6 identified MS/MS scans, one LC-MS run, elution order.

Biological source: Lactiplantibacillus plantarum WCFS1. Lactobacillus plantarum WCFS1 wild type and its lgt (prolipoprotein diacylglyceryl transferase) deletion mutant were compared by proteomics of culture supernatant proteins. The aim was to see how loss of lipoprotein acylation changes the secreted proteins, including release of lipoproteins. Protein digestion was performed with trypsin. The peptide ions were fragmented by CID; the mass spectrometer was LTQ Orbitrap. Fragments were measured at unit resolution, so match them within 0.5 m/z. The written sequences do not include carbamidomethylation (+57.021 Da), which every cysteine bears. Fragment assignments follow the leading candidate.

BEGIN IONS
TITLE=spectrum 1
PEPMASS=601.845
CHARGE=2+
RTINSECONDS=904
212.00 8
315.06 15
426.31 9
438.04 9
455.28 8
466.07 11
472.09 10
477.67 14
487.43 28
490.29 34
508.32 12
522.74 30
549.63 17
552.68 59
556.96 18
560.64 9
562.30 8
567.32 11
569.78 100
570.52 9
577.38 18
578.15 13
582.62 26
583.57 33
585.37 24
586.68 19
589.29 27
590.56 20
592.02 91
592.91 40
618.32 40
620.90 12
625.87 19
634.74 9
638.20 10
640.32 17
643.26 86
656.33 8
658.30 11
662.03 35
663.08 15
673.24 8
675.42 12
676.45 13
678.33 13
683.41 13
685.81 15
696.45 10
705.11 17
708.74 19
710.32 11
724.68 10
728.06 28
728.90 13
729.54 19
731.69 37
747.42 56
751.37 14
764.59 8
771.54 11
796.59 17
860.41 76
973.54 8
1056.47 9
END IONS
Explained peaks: y4 = 490.29; y5 = 618.32; y6 = 747.42; y7 = 860.41; y8 = 973.54; y8++ = 487.43; b6 = 585.37; b10 = 1056.47; b6-H2O = 567.32; b7-NH3 = 696.45
Top hit: GTAIIEKPM(+15.99)VK - 99%

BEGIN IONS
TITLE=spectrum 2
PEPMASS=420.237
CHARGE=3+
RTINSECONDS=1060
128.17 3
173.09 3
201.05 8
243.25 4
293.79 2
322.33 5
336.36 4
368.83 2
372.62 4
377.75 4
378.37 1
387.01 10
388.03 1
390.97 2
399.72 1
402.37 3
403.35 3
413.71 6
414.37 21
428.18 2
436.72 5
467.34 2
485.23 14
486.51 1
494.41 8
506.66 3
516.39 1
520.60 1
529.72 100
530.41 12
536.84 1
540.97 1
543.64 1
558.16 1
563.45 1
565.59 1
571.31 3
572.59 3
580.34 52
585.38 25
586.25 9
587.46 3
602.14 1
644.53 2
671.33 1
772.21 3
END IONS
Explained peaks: y5 = 530.41; y9++ = 494.41; y10++ = 529.72; y11++ = 580.34; b2 = 201.05; b4 = 387.01; y9-H2O++ = 485.23; a2 = 173.09; precursor-H2O+++ = 414.37; b4 M+1 = 388.03
Top hit: VTADEVNAAIKK - 99%

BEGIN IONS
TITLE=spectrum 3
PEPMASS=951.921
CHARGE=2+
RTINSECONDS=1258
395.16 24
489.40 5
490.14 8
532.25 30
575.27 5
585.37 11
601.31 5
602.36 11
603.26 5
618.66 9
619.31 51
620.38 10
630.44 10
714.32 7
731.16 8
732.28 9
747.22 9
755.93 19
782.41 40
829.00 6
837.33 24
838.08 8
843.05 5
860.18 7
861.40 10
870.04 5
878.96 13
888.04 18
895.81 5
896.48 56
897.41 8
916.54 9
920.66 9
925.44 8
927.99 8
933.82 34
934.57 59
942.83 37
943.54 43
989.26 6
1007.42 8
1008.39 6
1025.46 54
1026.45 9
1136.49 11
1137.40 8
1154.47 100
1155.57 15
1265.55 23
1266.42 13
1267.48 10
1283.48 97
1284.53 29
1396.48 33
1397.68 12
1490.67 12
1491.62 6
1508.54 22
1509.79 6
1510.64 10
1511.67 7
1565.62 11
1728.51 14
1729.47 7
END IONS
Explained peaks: y3 = 395.16; y4 = 532.25; y5 = 619.31; y6 = 782.41; y7 = 896.48; y8 = 1025.46; y9 = 1154.47; y10 = 1283.48; y11 = 1396.48; y12 = 1510.64; y12++ = 755.93; y13++ = 837.33; y14++ = 888.04; y15++ = 916.54; b9 = 1007.42; b11 = 1284.53; b13 = 1508.54; b14 = 1565.62; y5-H2O = 601.31; y9-H2O = 1136.49; y10-H2O = 1265.55; y14-H2O++ = 878.96; b5-NH3 = 490.14; b6-H2O = 602.36; b7-NH3 = 732.28; b8-NH3 = 861.40; b9-H2O = 989.26; b13-H2O = 1490.67; precursor-H2O++ = 942.83; y7 M+1 = 897.41; y8 M+1 = 1026.45; y9 M+1 = 1155.57; y10-H2O M+1 = 1266.42; y11 M+1 = 1397.68; y12 M+1 = 1511.67
Top hit: AGTYNLEEENYSHGYR - 99%

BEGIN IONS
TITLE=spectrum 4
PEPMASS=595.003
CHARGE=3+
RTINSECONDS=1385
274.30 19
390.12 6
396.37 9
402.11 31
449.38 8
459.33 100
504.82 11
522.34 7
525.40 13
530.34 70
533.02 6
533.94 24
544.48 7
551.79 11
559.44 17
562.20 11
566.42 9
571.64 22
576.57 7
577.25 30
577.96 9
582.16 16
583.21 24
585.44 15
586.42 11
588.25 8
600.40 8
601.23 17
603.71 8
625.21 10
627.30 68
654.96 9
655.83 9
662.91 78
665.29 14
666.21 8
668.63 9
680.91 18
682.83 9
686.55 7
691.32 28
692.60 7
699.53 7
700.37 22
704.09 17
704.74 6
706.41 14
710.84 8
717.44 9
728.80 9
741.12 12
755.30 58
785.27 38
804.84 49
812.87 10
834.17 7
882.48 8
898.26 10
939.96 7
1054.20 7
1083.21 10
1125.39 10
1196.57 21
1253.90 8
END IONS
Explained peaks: y2 = 274.30; y4 = 402.11; y5 = 459.33; y6 = 530.34; y7 = 601.23; y8 = 700.37; b8 = 882.48; b13++ = 627.30; b14++ = 662.91; b15++ = 691.32; b17++ = 755.30; b18++ = 804.84; b10-H2O++ = 504.82; b16-H2O++ = 710.84
Top hit: IMLKPAVEGSGVAAGGAVR - 99%

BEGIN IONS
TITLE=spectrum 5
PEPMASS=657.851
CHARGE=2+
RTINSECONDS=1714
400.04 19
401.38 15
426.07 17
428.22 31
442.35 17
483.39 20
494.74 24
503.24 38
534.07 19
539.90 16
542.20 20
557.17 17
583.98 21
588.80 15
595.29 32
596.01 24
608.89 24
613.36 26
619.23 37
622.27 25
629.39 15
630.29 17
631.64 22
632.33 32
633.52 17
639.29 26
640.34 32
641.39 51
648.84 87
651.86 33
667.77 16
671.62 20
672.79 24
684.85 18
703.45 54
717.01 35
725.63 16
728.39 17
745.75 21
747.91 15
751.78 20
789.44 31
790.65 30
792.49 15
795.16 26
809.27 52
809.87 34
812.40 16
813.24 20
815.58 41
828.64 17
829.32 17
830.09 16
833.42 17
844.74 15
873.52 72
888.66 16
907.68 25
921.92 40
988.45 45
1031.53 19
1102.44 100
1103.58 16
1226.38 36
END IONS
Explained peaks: y4 = 503.24; y5 = 632.33; y6 = 703.45; y8 = 873.52; y9 = 988.45; y9++ = 494.74; y10 = 1102.44; b4 = 442.35; b8 = 812.40; precursor-H2O++ = 648.84; y5 M+1 = 633.52; y10 M+1 = 1103.58
Top hit: VLNDGLAELENK - 99%

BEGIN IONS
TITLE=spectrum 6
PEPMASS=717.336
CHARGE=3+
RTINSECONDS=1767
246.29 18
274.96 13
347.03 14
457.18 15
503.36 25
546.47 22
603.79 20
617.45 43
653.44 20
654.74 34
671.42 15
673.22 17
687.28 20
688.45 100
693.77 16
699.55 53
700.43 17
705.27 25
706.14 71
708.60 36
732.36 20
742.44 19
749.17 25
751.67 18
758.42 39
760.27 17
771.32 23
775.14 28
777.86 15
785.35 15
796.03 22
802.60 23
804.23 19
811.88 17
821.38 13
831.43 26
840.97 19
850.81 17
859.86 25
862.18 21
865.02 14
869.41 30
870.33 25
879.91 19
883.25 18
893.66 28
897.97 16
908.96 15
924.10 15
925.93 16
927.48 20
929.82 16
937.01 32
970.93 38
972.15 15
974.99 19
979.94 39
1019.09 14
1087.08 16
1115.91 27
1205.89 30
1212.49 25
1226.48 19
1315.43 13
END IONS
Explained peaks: y5 = 617.45; y17++ = 929.82; b11 = 1212.49; b16++ = 859.86; b17++ = 924.10; y6-NH3 = 671.42; y6 or b12++ = 688.45; b14-H2O++ or y7-NH3 = 758.42
Top hit: YQLSASYLNGDYSAANQER - 90%